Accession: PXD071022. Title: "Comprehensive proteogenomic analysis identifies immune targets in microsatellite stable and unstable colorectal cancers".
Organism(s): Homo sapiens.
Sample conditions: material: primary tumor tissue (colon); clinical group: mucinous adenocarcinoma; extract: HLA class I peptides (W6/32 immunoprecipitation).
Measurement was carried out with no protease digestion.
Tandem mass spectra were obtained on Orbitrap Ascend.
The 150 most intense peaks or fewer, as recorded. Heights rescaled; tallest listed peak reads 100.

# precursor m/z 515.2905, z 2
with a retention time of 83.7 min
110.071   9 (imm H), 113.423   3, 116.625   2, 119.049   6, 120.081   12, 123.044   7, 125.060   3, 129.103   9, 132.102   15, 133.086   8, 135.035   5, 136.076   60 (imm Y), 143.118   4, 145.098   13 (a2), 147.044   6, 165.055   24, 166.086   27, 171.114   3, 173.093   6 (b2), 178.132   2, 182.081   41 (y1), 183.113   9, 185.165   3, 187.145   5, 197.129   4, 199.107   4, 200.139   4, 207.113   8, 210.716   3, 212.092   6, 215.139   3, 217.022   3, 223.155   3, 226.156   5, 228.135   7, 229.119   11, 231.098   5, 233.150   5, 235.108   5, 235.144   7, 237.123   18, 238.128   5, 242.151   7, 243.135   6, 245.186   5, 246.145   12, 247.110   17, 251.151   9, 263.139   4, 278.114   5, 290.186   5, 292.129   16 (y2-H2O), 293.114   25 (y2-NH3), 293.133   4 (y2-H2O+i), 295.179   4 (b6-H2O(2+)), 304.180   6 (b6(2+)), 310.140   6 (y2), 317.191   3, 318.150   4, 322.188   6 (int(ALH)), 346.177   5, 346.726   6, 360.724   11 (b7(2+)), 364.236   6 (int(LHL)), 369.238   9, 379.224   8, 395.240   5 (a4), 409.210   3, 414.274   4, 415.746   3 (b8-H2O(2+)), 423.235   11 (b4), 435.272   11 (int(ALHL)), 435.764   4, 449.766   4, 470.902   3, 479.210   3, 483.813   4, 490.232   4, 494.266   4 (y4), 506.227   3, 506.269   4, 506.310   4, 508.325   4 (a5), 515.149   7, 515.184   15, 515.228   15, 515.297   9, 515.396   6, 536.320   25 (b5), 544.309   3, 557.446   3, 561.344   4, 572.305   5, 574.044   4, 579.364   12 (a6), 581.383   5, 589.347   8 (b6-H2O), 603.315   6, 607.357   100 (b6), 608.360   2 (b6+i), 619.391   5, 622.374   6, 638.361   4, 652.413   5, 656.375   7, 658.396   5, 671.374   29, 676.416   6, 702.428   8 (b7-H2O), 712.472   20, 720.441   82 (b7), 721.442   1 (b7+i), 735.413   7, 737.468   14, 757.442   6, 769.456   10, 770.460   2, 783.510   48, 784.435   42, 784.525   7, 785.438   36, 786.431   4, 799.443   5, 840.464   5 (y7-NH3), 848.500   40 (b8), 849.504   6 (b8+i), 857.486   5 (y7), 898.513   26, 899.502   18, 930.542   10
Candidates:
  TALHLALQY - secure, 99%
Elemental formula: C48H76N12O13
Calculated mass: 1028.5655 Da
Backbone bonds with an ion: 6 of 8
Protein: Harmonin-binding protein USHBP1 (USHBP1, Q8N6Y0)
Location: 340-348
Taxon: Homo sapiens
Neutral mass: 1028.566 Da
Residues the ladder does not order: T1-A2, L3-H4